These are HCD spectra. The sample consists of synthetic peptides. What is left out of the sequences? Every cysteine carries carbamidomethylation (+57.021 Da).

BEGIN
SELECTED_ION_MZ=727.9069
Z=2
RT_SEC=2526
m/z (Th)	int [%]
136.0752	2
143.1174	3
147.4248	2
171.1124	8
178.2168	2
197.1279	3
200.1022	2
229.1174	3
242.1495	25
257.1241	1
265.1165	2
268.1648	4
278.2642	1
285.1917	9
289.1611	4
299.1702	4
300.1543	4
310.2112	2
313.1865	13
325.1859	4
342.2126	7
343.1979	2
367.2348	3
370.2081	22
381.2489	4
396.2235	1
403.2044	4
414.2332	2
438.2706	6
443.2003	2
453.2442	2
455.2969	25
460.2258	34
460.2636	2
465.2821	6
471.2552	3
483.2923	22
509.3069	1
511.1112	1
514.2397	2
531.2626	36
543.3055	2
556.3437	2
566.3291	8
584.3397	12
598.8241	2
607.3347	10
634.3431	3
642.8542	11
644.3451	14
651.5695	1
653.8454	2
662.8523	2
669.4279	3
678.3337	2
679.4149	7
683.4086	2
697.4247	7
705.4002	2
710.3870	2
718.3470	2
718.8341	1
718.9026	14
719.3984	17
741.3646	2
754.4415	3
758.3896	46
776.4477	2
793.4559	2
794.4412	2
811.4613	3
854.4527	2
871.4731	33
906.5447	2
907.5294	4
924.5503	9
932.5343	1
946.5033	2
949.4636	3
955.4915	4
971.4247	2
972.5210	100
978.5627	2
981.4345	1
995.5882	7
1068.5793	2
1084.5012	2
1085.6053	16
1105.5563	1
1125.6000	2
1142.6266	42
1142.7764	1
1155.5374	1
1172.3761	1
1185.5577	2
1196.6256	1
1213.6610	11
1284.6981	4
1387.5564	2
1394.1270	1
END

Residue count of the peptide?
Residue count: 15.

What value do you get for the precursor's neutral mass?
Result 1453.799 Da; calc: (m/z − 1.00728) × 2.

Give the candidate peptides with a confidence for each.
GLAAGITLNIAGNNR
Match confidence: firm, 99%

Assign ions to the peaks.
972.5210 is y9; 758.3896 is y7; 1142.6266 is y11; 531.2626 is y5; 460.2258 is y4; 871.4731 is y8; 455.2969 is a6; 242.1495 is b3; 483.2923 is b6; 370.2081 is b5; 719.3984 is prec-NH3²⁺; 1085.6053 is y10; 644.3451 is y6; 718.9026 is prec-H2O²⁺; 313.1865 is b4; 584.3397 is b7; 1213.6610 is y12; 642.8542 is y13²⁺; 607.3347 is y12²⁺; 924.5503 is b10; 285.1917 is a4; 171.1124 is b2; 566.3291 is b7-H2O; 679.4149 is b8-H2O; 342.2126 is a5; 995.5882 is b11; 697.4247 is b8; 465.2821 is b6-H2O; 955.4915 is y9-NH3; 403.2044 is y3; 289.1611 is y2; 907.5294 is b10-NH3; 1284.6981 is y13; 299.1702 is int(NIA); 811.4613 is b9; 143.1174 is a2; 634.3431 is y13-NH3²⁺; 669.4279 is a8; 443.2003 is y4-NH3; 741.3646 is y7-NH3; 978.5627 is b11-NH3; 514.2397 is y5-NH3; 598.8241 is y12-NH3²⁺; 854.4527 is y8-NH3; 1125.6000 is y11-NH3; 1068.5793 is y10-NH3; 556.3437 is a7; 906.5447 is b10-H2O; 793.4559 is b9-H2O; 543.3055 is y10²⁺; 343.1979 is int(AGIT); 200.1022 is int(AAG); 794.4412 is b9-NH3

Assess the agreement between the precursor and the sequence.
Calculated m/z: 727.9073; error: -0.6 ppm.

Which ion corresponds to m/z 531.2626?
Peak at m/z 531.2626, assigned y5: the last 5 residues (AGNNR), charge 1+.